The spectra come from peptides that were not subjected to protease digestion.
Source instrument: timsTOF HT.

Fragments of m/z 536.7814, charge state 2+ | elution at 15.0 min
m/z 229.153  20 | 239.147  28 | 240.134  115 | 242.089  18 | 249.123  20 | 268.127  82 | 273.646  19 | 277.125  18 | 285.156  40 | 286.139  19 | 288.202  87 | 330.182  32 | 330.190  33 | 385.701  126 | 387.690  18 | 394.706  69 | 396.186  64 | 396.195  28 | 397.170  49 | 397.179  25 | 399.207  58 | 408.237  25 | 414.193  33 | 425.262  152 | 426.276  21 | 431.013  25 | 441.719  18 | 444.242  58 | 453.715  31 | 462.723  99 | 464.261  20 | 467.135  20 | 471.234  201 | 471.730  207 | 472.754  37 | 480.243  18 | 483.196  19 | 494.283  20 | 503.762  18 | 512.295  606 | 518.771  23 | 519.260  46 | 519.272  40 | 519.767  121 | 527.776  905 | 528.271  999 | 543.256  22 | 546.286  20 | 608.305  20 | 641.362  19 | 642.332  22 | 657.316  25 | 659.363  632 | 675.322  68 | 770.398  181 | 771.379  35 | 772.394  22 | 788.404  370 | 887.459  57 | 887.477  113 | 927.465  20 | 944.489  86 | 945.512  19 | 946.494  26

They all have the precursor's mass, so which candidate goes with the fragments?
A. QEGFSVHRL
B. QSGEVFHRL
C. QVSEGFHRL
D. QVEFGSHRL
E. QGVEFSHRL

Final answer: E, QGVEFSHRL. For the b and y ions, the match counts are 6 for A, 5 for B, 5 for C, 6 for D and 14 for E.

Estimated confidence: 99%
Assigned peaks:
528.271  precursor-NH3++
527.776  precursor-H2O++
659.363  y5+
512.295  y4+
788.404  y6+
471.234  b8++
770.398  y6-H2O+
425.262  y3+
385.701  y6-H2O++
887.477  y7+
462.723  b8-NH3++
288.202  y2+
944.489  y8+
268.127  b3-NH3+
394.706  y6++
396.186  b4-H2O+
444.242  y7++
397.170  b4-NH3+
285.156  b3+
472.754  y8++
771.379  y6-NH3+
414.193  b4+
330.182  y5++
408.237  y3-NH3+
543.256  b5-H2O+
642.332  y5-NH3+
494.283  y4-H2O+
927.465  y8-NH3+
286.139  internal GVE
641.362  y5-H2O+